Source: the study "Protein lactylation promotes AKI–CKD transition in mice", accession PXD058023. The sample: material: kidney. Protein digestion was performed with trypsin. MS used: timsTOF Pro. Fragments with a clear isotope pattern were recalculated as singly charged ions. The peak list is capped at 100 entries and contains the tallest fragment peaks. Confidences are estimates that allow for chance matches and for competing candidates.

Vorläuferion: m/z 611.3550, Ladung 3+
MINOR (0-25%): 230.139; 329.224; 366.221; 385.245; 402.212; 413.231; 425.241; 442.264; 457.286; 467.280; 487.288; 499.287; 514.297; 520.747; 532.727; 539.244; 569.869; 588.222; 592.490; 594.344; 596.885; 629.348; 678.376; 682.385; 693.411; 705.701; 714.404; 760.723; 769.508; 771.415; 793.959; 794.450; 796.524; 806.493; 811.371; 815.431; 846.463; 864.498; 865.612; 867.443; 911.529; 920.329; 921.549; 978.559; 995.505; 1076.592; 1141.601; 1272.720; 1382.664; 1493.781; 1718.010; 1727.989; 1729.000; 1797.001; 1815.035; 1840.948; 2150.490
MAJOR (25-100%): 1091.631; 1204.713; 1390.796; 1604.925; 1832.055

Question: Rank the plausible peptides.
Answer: NLK(+86.04)WIGLDLVHGKPR (90%)

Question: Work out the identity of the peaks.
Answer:
457.286 y4
594.344 y5
693.411 y6
806.493 y7
1091.631 y10
1204.713 y11
1390.796 y12
1604.925 y13
1718.010 y14
442.264 b3
911.529 b7
793.959 y13-H2O++
794.450 y13-NH3++
425.241 b3-NH3
1832.055 precursor
514.297 LK(+86.04)W internal

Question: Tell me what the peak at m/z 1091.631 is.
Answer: The ion at m/z 1091.631 is y10, corresponding to the last 10 residues (GLDLVHGKPR), charge 1+.

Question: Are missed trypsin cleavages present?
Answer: No.